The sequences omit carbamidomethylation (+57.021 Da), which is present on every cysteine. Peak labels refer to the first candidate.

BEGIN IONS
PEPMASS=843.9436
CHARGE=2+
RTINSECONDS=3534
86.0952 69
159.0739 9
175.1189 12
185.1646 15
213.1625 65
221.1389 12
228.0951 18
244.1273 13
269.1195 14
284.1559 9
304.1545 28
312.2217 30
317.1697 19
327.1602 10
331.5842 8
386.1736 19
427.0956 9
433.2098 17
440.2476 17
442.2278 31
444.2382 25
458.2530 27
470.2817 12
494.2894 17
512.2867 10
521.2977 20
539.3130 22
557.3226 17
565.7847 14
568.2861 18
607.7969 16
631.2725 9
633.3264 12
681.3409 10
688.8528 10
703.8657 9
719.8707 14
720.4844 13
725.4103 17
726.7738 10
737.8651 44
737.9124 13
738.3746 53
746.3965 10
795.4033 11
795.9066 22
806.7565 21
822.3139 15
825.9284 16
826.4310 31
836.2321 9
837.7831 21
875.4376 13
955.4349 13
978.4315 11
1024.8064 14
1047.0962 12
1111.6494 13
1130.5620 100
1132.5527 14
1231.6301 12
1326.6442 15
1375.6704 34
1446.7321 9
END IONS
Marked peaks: 175.1189 (y(1)) | 304.1545 (y(2)) | 433.2098 (y(3)) | 633.3264 (y(5)) | 746.3965 (y(6)) | 875.4376 (y(7)) | 1130.5620 (y(10)) | 565.7847 (y(10)++) | 1231.6301 (y(11)) | 1375.6704 (y(13)) | 737.8651 (y(14)++) | 213.1625 (b(2)) | 312.2217 (b(3)) | 557.3226 (b(6)) | 725.4103 (b(8)) | 607.7969 (y(11)-NH3++) | 539.3130 (b(6)-H2O) | 185.1646 (a(2)) | 244.1273 (internal-VGS) | 86.0952 (immonium L/I)
Candidate peptides: {"LVVGSTPASELTVEER": "90%"}
Chemical formula: C72H123N19O27 | Calculated monoisotopic mass: 1685.8836 Da | Mass error: -6.5 ppm | Share of listed intensity explained: 45% | Precursor neutral mass: 1685.873 Da | Order taken from the database: L1-V2, G4-S5, P7-A8, T12-V13

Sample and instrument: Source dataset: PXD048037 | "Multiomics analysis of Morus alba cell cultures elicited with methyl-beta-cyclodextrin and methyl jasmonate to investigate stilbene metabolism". Taxon: Morus alba. Sample details: material: suspension culture cells; extract: total protein, phenol extraction, tryptic digest. Digested with trypsin. Note that the data were acquired on 6550 iFunnel Q-TOF LC/MS with CID fragmentation.